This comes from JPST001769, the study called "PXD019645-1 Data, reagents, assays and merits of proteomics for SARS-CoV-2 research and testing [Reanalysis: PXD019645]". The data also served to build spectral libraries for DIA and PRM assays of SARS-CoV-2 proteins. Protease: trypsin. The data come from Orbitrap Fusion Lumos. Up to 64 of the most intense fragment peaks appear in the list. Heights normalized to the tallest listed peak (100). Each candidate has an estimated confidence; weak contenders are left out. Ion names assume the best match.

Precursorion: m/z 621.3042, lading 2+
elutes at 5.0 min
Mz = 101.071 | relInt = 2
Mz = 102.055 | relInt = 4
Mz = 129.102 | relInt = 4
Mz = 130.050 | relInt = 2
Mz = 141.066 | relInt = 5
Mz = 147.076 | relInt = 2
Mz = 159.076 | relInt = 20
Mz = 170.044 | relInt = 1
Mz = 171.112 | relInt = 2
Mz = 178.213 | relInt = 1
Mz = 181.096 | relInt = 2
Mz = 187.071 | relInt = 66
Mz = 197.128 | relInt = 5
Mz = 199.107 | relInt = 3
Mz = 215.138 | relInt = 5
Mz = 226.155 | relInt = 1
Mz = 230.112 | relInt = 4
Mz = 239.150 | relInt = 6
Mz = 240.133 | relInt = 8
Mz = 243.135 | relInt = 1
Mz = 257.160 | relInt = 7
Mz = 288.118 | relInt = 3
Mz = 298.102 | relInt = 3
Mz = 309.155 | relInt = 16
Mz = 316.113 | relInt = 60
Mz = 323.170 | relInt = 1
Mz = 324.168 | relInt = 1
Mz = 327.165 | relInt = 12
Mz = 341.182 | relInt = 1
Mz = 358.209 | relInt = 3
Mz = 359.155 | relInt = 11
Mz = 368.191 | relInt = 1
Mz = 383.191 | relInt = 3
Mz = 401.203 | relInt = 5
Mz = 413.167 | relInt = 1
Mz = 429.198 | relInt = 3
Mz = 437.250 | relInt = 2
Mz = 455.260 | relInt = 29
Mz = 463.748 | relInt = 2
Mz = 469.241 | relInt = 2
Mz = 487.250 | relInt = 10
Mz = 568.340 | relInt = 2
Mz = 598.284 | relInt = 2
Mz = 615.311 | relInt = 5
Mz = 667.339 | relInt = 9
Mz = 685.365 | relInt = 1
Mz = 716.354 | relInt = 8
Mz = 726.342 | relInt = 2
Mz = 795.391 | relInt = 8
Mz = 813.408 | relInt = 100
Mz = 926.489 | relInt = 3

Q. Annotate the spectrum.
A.
| m/z | ion |
|---|---|
| 147.076 | y1 |
| 359.155 | y3 |
| 487.250 | y4 |
| 615.311 | y5 |
| 716.354 | y6 |
| 813.408 | y7 |
| 926.489 | y8 |
| 463.748 | y8^2 |
| 187.071 | b2 |
| 316.113 | b3 |
| 429.198 | b4 |
| 130.050 | y1-NH3 |
| 469.241 | y4-H2O |
| 598.284 | y5-NH3 |
| 795.391 | y7-H2O |
| 298.102 | b3-H2O |
| 159.076 | a2 |
| 288.118 | a3 |
| 401.203 | a4 |
| 171.112 | int PT-CO |
| 181.096 | int PT-H2O |
| 199.107 | int PT |
| 215.138 | int EI-CO |
| 226.155 | int KP |
| 230.112 | int TQ |
| 243.135 | int EI |
| 257.160 | int QK |
| 309.155 | int PTQ-H2O |
| 327.165 | int PTQ |
| 341.182 | int KPD |
| 358.209 | int TQK |
| 455.260 | int PTQK |
| 667.339 | int PTQKPD |
| 101.071 | Q immonium |
| 102.055 | E immonium |

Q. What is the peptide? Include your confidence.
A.
1. GEEIPTQKPDQ, 99%

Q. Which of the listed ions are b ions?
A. b2, b3 and b4.

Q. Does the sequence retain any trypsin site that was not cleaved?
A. No site was missed.

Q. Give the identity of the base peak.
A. The signal at m/z 813.408 corresponds to y7, namely the last 7 residues (PTQKPDQ), charge 1+.